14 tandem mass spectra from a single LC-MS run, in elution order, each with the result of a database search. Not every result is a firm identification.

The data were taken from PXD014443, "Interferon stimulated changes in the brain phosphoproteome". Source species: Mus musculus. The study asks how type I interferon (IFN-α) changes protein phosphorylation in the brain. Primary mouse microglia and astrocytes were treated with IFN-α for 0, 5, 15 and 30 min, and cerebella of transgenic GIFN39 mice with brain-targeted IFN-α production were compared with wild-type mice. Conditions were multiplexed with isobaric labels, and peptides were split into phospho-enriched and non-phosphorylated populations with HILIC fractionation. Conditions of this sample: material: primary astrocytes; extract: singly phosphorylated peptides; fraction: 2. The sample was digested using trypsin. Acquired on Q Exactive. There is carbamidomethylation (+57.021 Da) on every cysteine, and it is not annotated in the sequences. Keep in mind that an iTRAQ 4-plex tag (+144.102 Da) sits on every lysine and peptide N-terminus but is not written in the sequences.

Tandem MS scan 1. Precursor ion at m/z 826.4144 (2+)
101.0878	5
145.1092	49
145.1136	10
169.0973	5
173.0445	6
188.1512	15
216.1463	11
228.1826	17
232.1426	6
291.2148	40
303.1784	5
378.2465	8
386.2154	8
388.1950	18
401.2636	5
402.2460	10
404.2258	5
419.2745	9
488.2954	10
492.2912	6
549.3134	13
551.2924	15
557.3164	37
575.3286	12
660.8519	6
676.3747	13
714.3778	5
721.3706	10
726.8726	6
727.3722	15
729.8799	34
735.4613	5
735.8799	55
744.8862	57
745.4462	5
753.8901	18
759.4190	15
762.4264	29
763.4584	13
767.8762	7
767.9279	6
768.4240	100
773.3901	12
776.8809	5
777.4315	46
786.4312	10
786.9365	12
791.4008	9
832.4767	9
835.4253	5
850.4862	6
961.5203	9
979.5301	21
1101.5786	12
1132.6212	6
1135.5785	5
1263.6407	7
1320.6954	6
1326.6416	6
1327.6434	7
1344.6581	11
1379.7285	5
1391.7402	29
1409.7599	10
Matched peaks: whole tag 145.1092, prec-H3PO4^2 777.4315, y1 291.2148, b7 979.5301, a1 188.1512, b5 763.4584, y4-H3PO4 575.3286, b1 216.1463, y3-H3PO4 488.2954, y2-NH3 402.2460, b6-H2O 832.4767, y6-H3PO4 791.4008, b7-H2O 961.5203, y2 419.2745, b3-H2O 386.2154, b10-H3PO4 1263.6407, b6 850.4862, a5 735.4613, b2 303.1784, y2-H2O 401.2636, b5-H2O 745.4462, b9-H3PO4 1135.5785, b3 404.2258
Best match: ASTSKSESS(+79.97)QK
Conf.: strong, 90%
Lower-ranked matches: ASTSKSES(+79.97)SQK - very weak, 10%
Localization is not certain.
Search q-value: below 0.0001
Taxon: Mus musculus

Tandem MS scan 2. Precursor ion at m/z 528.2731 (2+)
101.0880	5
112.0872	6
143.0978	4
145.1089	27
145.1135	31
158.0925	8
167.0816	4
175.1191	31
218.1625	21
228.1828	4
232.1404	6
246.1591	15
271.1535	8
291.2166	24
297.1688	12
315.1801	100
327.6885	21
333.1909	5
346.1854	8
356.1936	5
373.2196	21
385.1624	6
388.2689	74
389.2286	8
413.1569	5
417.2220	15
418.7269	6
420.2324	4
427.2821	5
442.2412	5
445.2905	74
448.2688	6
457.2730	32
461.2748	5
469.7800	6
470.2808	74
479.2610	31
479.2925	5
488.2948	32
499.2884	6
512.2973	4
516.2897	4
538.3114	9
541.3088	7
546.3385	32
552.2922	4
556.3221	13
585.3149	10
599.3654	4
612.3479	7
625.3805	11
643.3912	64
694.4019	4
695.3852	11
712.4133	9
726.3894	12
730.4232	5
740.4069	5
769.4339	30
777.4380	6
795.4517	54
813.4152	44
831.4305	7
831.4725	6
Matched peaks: b2-H3PO4 315.1801, y2 388.2689, y3 445.2905, y5 643.3912, y4 546.3385, whole tag 145.1089, y1 291.2166, a1 218.1625, b1 246.1591, y5-H2O 625.3805, y6-H3PO4 712.4133, a2 385.1624, y3-H2O 427.2821, b2 413.1569
Best match: TS(+79.97)PTGPK
Conf.: very strong, 98%
Lower-ranked matches: -
Taxon: Mus musculus

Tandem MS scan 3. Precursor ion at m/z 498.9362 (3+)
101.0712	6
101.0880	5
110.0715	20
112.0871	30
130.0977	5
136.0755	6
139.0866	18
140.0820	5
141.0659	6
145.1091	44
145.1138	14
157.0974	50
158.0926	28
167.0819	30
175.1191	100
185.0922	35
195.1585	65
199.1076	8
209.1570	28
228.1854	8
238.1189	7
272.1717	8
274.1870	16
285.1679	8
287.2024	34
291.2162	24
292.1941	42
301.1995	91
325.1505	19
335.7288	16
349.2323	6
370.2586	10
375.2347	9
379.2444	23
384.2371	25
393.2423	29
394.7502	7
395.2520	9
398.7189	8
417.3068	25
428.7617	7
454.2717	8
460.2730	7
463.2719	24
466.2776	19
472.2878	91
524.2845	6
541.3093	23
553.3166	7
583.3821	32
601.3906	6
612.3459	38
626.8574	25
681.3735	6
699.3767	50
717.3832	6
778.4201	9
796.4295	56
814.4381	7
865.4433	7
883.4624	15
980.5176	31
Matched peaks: y1 175.1191, b3^2 301.1995, y4 472.2878, y8-H3PO4 796.4295, int(PS-CO) 157.0974, y7-H3PO4 699.3767, whole tag 145.1091, b3-H2O^2 292.1941, y6-H3PO4 612.3459, int(PS) 185.0922, b3-H2O 583.3821, y10-H3PO4 980.5176, immonium R-NH3 112.0871, int(PS-H2O) 167.0819, b5^2 393.2423, y1-NH3 158.0926, b1^2 209.1570, b1 417.3068, b5-H2O^2 384.2371, b7-H3PO4^2 463.2719, y5-H3PO4 541.3093, prec-H3PO4^3 466.2776, y2 274.1870, y9-H3PO4 883.4624, y3 375.2347, y8-H3PO4^2 398.7189, int(PT) 199.1076, b6^2 428.7617, b3 601.3906
Best match: KPSPSAS(+79.97)PTVR
Conf.: very strong, 99%
Lower-ranked matches: -
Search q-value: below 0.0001
Taxon: Mus musculus

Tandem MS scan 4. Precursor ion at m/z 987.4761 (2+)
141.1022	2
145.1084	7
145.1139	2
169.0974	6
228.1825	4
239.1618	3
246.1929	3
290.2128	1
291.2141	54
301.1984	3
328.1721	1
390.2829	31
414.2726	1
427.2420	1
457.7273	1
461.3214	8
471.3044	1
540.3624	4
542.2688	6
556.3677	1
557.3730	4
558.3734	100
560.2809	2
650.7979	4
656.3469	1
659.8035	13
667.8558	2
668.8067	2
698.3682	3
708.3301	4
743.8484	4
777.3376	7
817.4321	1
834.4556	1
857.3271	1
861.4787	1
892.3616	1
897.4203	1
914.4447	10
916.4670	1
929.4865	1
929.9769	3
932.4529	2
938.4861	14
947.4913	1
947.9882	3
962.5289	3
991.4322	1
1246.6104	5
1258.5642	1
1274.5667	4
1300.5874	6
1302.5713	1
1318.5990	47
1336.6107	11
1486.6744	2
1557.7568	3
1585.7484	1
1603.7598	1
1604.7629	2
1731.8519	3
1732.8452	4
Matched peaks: y4 558.3734, y1 291.2141, b12-H3PO4 1318.5990, y2 390.2829, prec-H3PO4^2 938.4861, b12-H3PO4^2 659.8035, b8-H3PO4 914.4447, y3 461.3214, whole tag 145.1084, b5-H3PO4 542.2688, int(PA) 169.0974, b14-H3PO4^2 743.8484, y4-H2O 540.3624, b13-H3PO4^2 708.3301, y8 962.5289, b6-H3PO4 698.3682, int(PA-CO) 141.1022, y11^2 667.8558, b8-H3PO4^2 457.7273, b4-H3PO4 427.2420, b15-H3PO4 1585.7484, y7 861.4787, b3-H3PO4 328.1721
Best match: GGS(+79.97)VDRTDTSTDPAVK
Conf.: moderate, 75%
Lower-ranked matches: GGSVDRT(+79.97)DTSTDPAVK - very weak, 10%; GGSVDRTDT(+79.97)STDPAVK - very weak, 10%
Localization is not certain.
Taxon: Mus musculus

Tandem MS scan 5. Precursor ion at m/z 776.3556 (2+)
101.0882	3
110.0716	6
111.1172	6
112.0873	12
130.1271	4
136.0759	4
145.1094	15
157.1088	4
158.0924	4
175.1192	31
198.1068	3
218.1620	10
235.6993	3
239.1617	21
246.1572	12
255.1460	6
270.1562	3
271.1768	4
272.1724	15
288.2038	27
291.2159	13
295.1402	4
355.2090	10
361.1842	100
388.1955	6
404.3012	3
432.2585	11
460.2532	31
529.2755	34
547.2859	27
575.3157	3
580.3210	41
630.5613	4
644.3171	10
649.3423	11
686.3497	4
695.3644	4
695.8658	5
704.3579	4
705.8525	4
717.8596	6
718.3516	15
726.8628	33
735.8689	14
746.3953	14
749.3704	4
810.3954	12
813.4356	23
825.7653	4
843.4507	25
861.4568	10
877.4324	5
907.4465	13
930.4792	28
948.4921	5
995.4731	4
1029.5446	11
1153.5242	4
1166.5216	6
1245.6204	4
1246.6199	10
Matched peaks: b2 361.1842, y5-CH4SO 580.3210, b4-H2O 529.2755, b3 460.2532, y1 175.1192, b4 547.2859, whole tag 145.1094, y2 272.1724, immonium R-NH3 112.0873, b1 246.1572, a3 432.2585, y5 644.3171, a1 218.1620, y3-CH4SO 355.2090, y2-NH3 255.1460, y1-NH3 158.0924, y1-H2O 157.1088
Best match: TDVSPPS(+79.97)PQM(+15.99)PR
Conf.: very strong, 99%
Lower-ranked matches: -
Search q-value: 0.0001
Taxon: Mus musculus

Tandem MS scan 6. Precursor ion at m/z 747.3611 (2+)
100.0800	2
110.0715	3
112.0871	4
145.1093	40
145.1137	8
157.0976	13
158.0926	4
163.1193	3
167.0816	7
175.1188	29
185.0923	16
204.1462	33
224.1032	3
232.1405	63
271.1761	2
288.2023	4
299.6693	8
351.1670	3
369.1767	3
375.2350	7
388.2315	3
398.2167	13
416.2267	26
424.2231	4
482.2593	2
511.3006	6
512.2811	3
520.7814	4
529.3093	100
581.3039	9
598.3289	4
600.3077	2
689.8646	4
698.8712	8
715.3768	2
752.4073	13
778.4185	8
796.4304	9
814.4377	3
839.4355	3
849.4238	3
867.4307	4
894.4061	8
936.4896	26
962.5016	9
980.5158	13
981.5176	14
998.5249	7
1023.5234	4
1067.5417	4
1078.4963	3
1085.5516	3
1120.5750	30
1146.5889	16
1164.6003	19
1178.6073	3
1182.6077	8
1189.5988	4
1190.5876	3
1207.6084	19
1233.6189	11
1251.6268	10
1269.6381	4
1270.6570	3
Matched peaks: y5 529.3093, b1 232.1405, whole tag 145.1093, a1 204.1462, y1 175.1188, b3 416.2267, y12-H3PO4 1164.6003, int(PS) 185.0923, y10-H3PO4 13C 981.5176, int(PS-CO) 157.0976, y10-H3PO4 980.5158, b3-H2O 398.2167, y8-H3PO4 796.4304, y6-H3PO4^2 299.6693, y8 894.4061, y3 375.2350, int(PS-H2O) 167.0816, y5-H2O 511.3006, immonium R-NH3 112.0871, y11-H3PO4 1067.5417, y1-NH3 158.0926, y6-H3PO4 598.3289, y2 288.2023, b8-H3PO4 867.4307, y5-NH3 512.2811, a3 388.2315, int(PSPS) 369.1767, y10 1078.4963, b5 600.3077, y2-NH3 271.1761
Best match: SPSPSPTS(+79.97)PGSLR
Conf.: very strong, 98%
Lower-ranked matches: -
Taxon: Mus musculus

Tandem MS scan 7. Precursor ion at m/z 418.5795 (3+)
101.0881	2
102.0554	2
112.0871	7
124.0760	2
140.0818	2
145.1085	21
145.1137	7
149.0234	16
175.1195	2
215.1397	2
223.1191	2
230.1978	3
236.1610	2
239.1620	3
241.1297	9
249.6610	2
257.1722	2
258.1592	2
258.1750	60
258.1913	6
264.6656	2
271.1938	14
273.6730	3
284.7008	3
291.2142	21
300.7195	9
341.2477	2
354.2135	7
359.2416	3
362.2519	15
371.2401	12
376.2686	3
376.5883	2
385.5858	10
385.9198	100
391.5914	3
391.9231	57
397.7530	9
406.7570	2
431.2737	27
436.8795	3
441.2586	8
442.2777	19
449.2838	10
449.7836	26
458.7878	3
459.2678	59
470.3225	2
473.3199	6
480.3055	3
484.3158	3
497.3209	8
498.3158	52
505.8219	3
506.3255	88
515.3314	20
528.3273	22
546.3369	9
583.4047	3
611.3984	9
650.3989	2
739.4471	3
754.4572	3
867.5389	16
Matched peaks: prec-H3PO4^3 385.9198, b3^2 258.1750, b3-NH3 498.3158, y3-H3PO4 431.2737, y7-H3PO4^2 449.7836, y4-H3PO4 528.3273, whole tag 145.1085, y1 291.2142, y2 362.2519, int(TRI) 371.2401, b4-NH3 611.3984, b6-H3PO4^2 397.7530, immonium R-NH3 112.0871, b1 258.1913, a1 230.1978, b2 359.2416, b3-NH3^2 249.6610, y4-H3PO4^2 264.6656
Best match: LTRIPS(+79.97)AK
Conf.: very strong, 99%
Lower-ranked matches: -
Taxon: Mus musculus

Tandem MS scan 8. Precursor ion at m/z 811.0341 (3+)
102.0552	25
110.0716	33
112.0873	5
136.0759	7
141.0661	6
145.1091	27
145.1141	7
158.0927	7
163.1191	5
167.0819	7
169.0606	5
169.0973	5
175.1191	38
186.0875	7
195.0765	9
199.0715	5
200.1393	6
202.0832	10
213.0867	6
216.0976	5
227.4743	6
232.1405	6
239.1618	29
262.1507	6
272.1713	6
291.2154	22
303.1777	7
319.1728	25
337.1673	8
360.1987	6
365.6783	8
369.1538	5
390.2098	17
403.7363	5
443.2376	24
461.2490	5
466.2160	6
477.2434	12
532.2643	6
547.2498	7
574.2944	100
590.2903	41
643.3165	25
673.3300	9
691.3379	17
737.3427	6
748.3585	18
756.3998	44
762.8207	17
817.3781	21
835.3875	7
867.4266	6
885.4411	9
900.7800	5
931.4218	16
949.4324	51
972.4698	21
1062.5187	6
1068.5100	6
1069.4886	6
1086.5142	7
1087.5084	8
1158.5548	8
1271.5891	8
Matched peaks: y6 574.2944, b9 949.4324, y8-H3PO4 756.3998, b5 590.2903, y1 175.1191, whole tag 145.1091, y7-H3PO4 643.3165, immonium E 102.0552, y3 319.1728, b4-H2O 443.2376, b8-H2O 817.3781, y10-H3PO4 972.4698, b7 748.3585, b6 691.3379, y4 390.2098, b9-H2O 931.4218, y5 477.2434, int(SN) 202.0832, y9-H3PO4 885.4411, b6-H2O 673.3300, y11-H3PO4 13C 1087.5084, b11-H2O 1158.5548, y13-H3PO4 1271.5891, y11-H3PO4 1086.5142, b8 835.3875, y1-NH3 158.0927, b2 303.1777, int(NA) 186.0875, b10 1062.5187, b3 360.1987, y2 262.1507, b1 232.1405, int(SAG) 216.0976, b4 461.2490, immonium R-NH3 112.0873
Best match: SAGTETGSNINANSELS(+79.97)PSAGSR
Conf.: very strong, 99%
Lower-ranked matches: -
Taxon: Mus musculus

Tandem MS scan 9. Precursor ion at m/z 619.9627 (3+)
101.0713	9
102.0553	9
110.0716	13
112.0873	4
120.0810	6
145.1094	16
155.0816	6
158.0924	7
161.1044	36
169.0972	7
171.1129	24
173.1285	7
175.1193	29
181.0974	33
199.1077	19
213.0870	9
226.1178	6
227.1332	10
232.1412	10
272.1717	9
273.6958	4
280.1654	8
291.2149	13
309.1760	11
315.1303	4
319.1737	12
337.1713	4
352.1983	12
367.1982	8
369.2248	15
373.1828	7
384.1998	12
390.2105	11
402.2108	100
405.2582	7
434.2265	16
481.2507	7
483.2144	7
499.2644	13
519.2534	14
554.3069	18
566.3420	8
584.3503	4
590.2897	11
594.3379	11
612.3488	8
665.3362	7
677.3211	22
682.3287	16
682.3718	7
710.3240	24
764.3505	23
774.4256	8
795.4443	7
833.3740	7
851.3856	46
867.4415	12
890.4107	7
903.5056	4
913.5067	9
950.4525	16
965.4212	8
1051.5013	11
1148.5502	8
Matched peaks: b3-H3PO4 402.2108, y8 851.3856, int(PT-H2O) 181.0974, y1 175.1193, b5 710.3240, int(PT-CO) 171.1129, y7 764.3505, y6 677.3211, int(PT) 199.1077, a5 682.3287, y9 950.4525, whole tag 145.1094, y4 519.2534, b4-H3PO4 499.2644, b2 319.1737, y3 390.2105, y5 590.2897, y10 1051.5013, b1 232.1412, immonium E 102.0553, y11 1148.5502, b5-H3PO4 612.3488, y3-NH3 373.1828, y1-NH3 158.0924, y8-H2O 833.3740, b7-H2O 890.4107, immonium R-NH3 112.0873, int(AEN) 315.1303
Best match: SST(+79.97)PLPTVSSSAENTR
Conf.: strong, 95%
Lower-ranked matches: -
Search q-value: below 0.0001
Taxon: Mus musculus

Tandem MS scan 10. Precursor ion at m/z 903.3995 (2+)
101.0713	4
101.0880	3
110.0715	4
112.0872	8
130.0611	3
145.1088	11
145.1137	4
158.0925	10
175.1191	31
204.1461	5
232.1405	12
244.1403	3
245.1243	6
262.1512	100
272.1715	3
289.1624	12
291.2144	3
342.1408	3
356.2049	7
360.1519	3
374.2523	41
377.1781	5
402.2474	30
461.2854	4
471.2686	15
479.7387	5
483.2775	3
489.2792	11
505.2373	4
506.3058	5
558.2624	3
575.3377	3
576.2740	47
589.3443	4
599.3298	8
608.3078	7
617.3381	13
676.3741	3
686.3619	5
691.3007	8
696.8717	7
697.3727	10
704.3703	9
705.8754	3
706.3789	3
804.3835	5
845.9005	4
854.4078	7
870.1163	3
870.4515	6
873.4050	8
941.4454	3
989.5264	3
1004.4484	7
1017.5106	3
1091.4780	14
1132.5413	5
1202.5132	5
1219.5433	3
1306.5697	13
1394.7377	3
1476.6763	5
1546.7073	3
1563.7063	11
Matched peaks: y2 262.1512, y5 576.2740, a3 374.2523, y1 175.1191, b3 402.2474, b4-H2O 471.2686, y10-H3PO4 1091.4780, y12-H3PO4 1306.5697, b5 617.3381, b1 232.1405, b2 289.1624, whole tag 145.1088, b4 489.2792, y1-NH3 158.0925, b6 704.3703, immonium R-NH3 112.0872, y8-H3PO4 873.4050, b5-H2O 599.3298, y6 691.3007, prec-H3PO4^2 854.4078, y9-H3PO4 1004.4484, y2-NH3 245.1243, b6-H2O 686.3619, a1 204.1461, y7 804.3835, b10-H3PO4 1132.5413, y14-H3PO4 1476.6763, y3 377.1781, a5 589.3443, immonium Q 101.0713, a4 461.2854, y4 505.2373, y2-H2O 244.1403, a6 676.3741, y3-NH3 360.1519, y5-H2O 558.2624, b9-H3PO4 1017.5106, y11-H3PO4 1219.5433
Best match: SGLSQSMS(+79.97)IDAQDSR
Conf.: very strong, 99%
Lower-ranked matches: -
Taxon: Mus musculus

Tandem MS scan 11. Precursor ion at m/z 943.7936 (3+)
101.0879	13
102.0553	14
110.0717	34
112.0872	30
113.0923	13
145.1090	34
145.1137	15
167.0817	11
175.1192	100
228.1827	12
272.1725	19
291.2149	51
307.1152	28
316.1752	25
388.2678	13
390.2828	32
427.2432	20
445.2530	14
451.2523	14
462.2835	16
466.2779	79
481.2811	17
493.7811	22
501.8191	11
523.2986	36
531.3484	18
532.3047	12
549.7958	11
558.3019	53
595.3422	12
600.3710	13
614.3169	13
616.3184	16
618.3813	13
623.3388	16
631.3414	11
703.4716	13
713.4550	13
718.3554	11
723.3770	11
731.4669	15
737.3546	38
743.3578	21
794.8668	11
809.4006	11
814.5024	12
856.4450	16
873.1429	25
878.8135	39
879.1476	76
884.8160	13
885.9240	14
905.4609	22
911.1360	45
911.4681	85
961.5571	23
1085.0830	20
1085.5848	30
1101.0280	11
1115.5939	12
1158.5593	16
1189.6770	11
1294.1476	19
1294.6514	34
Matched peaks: y1 175.1192, prec-H3PO4^3 13C 911.4681, y8^2 558.3019, prec-H3PO4^3 911.1360, y11^2 737.3546, immonium H 110.0717, whole tag 145.1090, immonium R-NH3 112.0872, y4^2 316.1752, b6 961.5571, y7^2 493.7811, y5-NH3 743.3578, b2 531.3484, b6^2 481.2811, y6-NH3 856.4450, b4 731.4669, immonium E 102.0553, y14-H3PO4^2 885.9240, y3-NH3 451.2523, b3-H2O 600.3710, a4 703.4716, b3 618.3813, y4-NH3 614.3169, b4-H2O 713.4550, b5-H2O 814.5024, y8 1115.5939, y4 631.3414, y12^2 794.8668, y18-H3PO4^2 1101.0280
Best match: KNSITEIS(+79.97)DNEDELLEYHRR
Conf.: very strong, 99%
Lower-ranked matches: -
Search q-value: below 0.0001
Taxon: Mus musculus

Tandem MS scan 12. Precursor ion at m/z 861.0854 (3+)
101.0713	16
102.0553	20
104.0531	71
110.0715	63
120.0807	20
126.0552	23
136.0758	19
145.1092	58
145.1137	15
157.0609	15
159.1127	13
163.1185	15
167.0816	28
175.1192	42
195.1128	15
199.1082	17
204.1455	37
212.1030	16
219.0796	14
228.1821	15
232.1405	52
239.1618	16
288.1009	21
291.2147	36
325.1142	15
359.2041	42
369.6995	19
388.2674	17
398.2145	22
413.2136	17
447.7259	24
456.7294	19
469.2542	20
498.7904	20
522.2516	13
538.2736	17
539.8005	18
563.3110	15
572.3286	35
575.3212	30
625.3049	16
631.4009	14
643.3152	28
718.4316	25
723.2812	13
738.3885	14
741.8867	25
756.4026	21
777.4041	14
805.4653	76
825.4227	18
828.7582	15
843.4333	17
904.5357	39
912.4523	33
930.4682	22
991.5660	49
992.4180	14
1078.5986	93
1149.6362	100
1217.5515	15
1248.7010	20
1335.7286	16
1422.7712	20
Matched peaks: y10 1149.6362, y9 1078.5986, y6 805.4653, immonium M 104.0531, whole tag 145.1092, b1 232.1405, y8 991.5660, y1 175.1192, y3 359.2041, y7 904.5357, a1 204.1455, y10^2 575.3212, b6-H3PO4 643.3152, y5 718.4316, b9-H3PO4 930.4682, b3-H3PO4 398.2145, b7-H3PO4 756.4026, b4-H3PO4 469.2542, y13 1422.7712, y11 1248.7010, y9^2 539.8005, b8-H3PO4 843.4333, y12 1335.7286, int(SM) 219.0796, y14^2 777.4041, y4 631.4009, b6-H2O 723.2812
Best match: SPS(+79.97)ASSLSSMSSVASSVSSKPSR
Conf.: moderate, 75%
Lower-ranked matches: SPSAS(+79.97)SLSSMSSVASSVSSKPSR - very weak, 15%; SPSASS(+79.97)LSSMSSVASSVSSKPSR - very weak, 5%
Localization is not certain.
Taxon: Mus musculus

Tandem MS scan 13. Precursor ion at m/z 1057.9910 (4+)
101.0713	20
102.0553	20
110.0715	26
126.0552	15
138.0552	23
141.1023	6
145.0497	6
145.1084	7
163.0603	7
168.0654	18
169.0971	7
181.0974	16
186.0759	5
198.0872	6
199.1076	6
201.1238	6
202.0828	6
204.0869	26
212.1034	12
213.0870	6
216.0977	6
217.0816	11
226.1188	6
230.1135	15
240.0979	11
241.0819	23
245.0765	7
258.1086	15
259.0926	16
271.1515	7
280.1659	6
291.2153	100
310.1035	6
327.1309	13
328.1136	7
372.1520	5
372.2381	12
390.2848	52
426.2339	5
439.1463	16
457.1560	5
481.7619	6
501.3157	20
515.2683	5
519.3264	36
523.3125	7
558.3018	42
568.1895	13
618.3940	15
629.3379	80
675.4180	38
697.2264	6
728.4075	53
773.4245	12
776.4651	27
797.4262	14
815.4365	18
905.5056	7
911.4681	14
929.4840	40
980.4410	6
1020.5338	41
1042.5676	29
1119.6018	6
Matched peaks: y1 291.2153, b5 629.3379, b6 728.4075, y2 390.2848, b4 558.3018, y8 1020.5338, b8 929.4840, y5 675.4180, y3 519.3264, b9 1042.5676, y6 776.4651, int(EE-H2O) 241.0819, immonium Q 101.0713, y3-H2O 501.3157, immonium E 102.0553, b7 815.4365, int(PT-H2O) 181.0974, int(EE) 259.0926, int(QE) 258.1086, int(TQ) 230.1135, y4 618.3940, b7-H2O 797.4262, b8-H2O 911.4681, int(TQ-H2O) 212.1034, b2 372.2381, int(ES) 217.0816, int(QE-H2O) 240.0979, int(DE) 245.0765, whole tag 145.1084, y7 905.5056, int(PT) 199.1076, y9 1119.6018, int(SN) 202.0828, int(NT) 216.0977, int(TV) 201.1238, int(NT-H2O) 198.0872, int(QEN) 372.1520, int(PTVQ) 426.2339
Best match: VQGEAVSNIQENTQT(+79.97)PTVQEESEEEEVDETGVEVK
Conf.: weak, 45%
Lower-ranked matches: VQGEAVSNIQENTQTPTVQEES(+79.97)EEEEVDETGVEVK - very weak, 15%; VQGEAVSNIQENT(+79.97)QTPTVQEESEEEEVDETGVEVK - very weak, 15%; VQGEAVSNIQENTQTPT(+79.97)VQEESEEEEVDETGVEVK - very weak, 10%
Localization is not certain.
Taxon: Mus musculus

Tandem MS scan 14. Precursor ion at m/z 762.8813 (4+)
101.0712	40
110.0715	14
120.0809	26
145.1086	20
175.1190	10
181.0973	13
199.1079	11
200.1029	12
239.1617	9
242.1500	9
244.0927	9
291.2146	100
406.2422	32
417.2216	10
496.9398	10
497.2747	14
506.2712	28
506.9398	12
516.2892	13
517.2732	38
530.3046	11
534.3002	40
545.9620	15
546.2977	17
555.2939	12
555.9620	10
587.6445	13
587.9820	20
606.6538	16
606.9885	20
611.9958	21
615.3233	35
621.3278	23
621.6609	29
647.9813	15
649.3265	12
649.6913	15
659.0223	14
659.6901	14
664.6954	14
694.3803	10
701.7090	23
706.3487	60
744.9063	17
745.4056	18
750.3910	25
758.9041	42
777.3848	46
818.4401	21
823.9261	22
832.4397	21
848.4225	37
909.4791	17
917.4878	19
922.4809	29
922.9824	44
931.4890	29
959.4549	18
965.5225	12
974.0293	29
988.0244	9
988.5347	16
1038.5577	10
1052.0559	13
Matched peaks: y1 291.2146, y5 706.3487, y6 777.3848, b12-H3PO4^2 758.9041, immonium Q 101.0712, y3 534.3002, y3-NH3 517.2732, y7 848.4225, y2 406.2422, b15-H3PO4^2 931.4890, immonium F 120.0809, b13-H3PO4^2 832.4397, whole tag 145.1086, y8-NH3 959.4549, b16-H3PO4^2 13C 988.5347, int(PT-H2O) 181.0973, y3-H2O 516.2892, b17-H3PO4^2 1052.0559, int(QA) 200.1029, y4 649.3265, b4 530.3046, int(PT) 199.1079, b3 417.2216, b11-H3PO4^2 694.3803, b16-H3PO4^2 988.0244, int(LQ) 242.1500, int(DQ) 244.0927
Best match: ASNLLS(+79.97)RFSREEFPTLQAAGDQDK
Conf.: moderate, 75%
Lower-ranked matches: ASNLLSRFS(+79.97)REEFPTLQAAGDQDK - very weak, 25%
Localization is not certain.
Taxon: Mus musculus